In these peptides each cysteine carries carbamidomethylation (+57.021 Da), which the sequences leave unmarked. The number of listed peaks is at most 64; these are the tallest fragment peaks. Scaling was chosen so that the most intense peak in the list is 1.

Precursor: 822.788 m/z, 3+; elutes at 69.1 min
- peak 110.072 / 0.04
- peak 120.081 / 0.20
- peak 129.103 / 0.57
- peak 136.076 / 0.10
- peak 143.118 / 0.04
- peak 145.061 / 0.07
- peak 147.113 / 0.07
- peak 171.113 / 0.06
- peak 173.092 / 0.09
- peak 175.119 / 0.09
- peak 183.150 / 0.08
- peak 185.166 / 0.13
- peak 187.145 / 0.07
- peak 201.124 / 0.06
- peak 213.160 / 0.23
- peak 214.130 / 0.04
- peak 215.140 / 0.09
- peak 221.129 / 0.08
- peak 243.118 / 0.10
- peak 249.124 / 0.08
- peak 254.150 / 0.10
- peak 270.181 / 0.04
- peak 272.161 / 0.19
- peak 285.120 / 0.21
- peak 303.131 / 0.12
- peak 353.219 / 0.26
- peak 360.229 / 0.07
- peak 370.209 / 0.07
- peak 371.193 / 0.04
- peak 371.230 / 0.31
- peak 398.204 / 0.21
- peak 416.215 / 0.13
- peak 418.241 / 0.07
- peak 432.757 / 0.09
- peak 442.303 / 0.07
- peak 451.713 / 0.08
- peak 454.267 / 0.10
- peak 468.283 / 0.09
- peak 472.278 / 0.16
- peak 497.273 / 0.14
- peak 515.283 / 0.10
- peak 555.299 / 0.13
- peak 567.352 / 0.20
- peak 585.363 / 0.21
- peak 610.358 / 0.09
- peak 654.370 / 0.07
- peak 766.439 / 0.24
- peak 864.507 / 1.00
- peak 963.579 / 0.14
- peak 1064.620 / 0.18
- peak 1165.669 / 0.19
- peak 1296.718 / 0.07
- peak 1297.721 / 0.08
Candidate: SGGTLVLVGLGSEMTTVPLVHAATR
Estimated confidence: 99%
Modified residues: none
Elemental formula: C107H184N30O34S
Source protein: Sorbitol dehydrogenase (SORD, A0A9L0SY64)
Location: 343-367
Organism: Equus caballus
Order not shown by the fragments: S1-G2, G3-T4, L7-E13, P18-L19, A22-T24
Interpreted peaks: {"175.119": "y1", "418.241": "y4", "555.299": "y5", "654.370": "y6", "864.507": "y8", "432.757": "y8(2+)", "963.579": "y9", "1064.620": "y10", "1165.669": "y11", "1296.718": "y12", "145.061": "b2", "303.131": "b4", "416.215": "b5", "515.283": "b6", "285.120": "b4-18", "398.204": "b5-18", "497.273": "b6-18", "610.358": "b7-18", "143.118": "internal-GL-28", "171.113": "internal-GL", "173.092": "internal-AT", "185.166": "internal-LV-28", "187.145": "internal-TL-28", "201.124": "internal-TV", "213.160": "internal-LV", "215.140": "internal-TL", "254.150": "internal-GTL-18", "270.181": "internal-LVG", "272.161": "internal-GTL", "371.230": "internal-GTLV", "110.072": "immonium H", "1297.721": "y12+i"}

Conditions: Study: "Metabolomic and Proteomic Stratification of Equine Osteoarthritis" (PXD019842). Species sampled: Equus caballus. Experimental condition: material: synovial fluid; extract: ProteoMiner depleted. For digestion, trypsin was used. Spectra from Q Exactive.